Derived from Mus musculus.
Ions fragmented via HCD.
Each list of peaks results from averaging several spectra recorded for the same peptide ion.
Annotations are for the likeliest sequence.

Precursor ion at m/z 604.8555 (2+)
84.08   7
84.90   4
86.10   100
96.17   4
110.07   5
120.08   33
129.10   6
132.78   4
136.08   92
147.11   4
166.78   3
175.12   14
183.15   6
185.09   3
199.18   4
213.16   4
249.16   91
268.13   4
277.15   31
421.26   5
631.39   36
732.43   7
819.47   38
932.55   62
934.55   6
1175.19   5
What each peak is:
ion	m/z
imm. L/I	86.10
imm. F	120.08
imm. Y	136.08
y1	175.12
int(IV)	213.16
a2	249.16
b2	277.15
y3	421.26
y5	631.39
y6	732.43
y7	819.47
y8	932.55
Rank 1: YIISTPIVFR
Match confidence: 0.99
Next best: none found
Modifications: none | Monoisotopic mass: 1207.6965 Da | Intensity explained: 89% | Backbone bonds with an ion: 6 of 9 | Order taken from the database: Y1-I2, P6-I7, V8-F9